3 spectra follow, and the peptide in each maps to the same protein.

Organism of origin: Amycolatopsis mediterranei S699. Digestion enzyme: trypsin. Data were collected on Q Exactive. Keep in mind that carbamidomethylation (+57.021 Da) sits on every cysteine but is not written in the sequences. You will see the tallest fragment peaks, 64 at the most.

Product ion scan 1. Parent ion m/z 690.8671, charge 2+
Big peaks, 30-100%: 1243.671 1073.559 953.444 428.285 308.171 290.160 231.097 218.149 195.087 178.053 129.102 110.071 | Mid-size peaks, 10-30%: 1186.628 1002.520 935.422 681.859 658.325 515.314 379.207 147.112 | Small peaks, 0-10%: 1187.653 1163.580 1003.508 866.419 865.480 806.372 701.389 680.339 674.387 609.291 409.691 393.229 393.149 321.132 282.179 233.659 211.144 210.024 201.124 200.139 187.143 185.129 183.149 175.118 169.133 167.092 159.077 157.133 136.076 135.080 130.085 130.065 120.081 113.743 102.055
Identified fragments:
y1 +K: 147.112
y2 +A: 218.149
y4 +PL: 428.285
y5 +S: 515.314
y6 +W: 701.389
y9 +TEA: 1002.520
y10 +A: 1073.559
y11 +I: 1186.628
y12 +G: 1243.671
b2 +HG: 195.087
b3 +I: 308.171
b4 +A: 379.207
b6 +TE: 609.291
b7 +A: 680.339
b8 +W: 866.419
b9 +S: 953.444
b11 +PL: 1163.580
y1-H2O: 129.102
y1-NH3: 130.085
y2-H2O: 200.139
y2-NH3: 201.124
b3-H2O: 290.160
b9-H2O: 935.422
a2: 167.092
p-H2O²⁺: 681.859
int(IA-CO): 157.133
int(PL-CO): 183.149
int(IA): 185.129
int(PL): 211.144
int(TE): 231.097
int(PLA): 282.179
immonium E: 102.055
immonium H: 110.071
Best match: HGIATEAWSPLAK (99%)

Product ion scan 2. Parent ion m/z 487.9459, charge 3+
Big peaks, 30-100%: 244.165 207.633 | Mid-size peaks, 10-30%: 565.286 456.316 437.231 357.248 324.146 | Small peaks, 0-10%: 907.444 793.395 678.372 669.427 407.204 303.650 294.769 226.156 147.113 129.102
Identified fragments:
y1 +K: 147.113
y2 +P: 244.165
y3 +I: 357.248
y4 +V: 456.316
y6 +NV: 669.427
b2 +WH: 324.146
b3 +L: 437.231
b4 +Q: 565.286
b5 +L: 678.372
b6 +D: 793.395
b7 +N: 907.444
y1-H2O: 129.102
y2-H2O: 226.156
Best match: WHLQLDNVVIPK (98%)

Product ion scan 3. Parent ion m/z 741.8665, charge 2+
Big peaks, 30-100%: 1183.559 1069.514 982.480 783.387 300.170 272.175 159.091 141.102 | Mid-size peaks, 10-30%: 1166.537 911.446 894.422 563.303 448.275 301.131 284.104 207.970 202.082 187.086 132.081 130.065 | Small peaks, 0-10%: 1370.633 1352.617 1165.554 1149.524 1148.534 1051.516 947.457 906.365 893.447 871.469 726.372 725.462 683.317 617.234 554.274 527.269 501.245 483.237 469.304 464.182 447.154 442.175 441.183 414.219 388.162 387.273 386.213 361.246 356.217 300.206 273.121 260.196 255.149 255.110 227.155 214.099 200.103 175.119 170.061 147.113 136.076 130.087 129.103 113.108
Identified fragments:
y1 +K: 147.113
y2 +L: 260.196
y3 +T: 361.246
y4 +S: 448.275
y5 +D: 563.303
y6 +Y: 726.372
y7 +G: 783.387
y8 +Q: 911.446
y9 +A: 982.480
y10 +S: 1069.514
y11 +N: 1183.559
b2 +LW: 300.170
b4 +NS: 501.245
y1-H2O: 129.103
y1-NH3: 130.087
y8-NH3: 894.422
y11-H2O: 1165.554
y11-NH3: 1166.537
y12-NH3: 1352.617
b4-H2O: 483.237
b5-H2O: 554.274
b6-NH3: 683.317
a2: 272.175
int(AQ): 200.103
int(NS): 202.082
int(NSA-H2O): 255.110
int(NSA): 273.121
int(WN): 301.131
int(WNS): 388.162
immonium Y: 136.076
immonium W: 159.091
Best match: LWNSAQGYDSTLK (99%)

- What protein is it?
  Oxidoreductase (RAM_34775, A0A9R0P331).

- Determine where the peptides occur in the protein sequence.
  LWNSAQGYDSTLK (77-89), HGIATEAWSPLAK (181-193), WHLQLDNVVIPK (221-232).

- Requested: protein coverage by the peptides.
  38/277 residues (14%).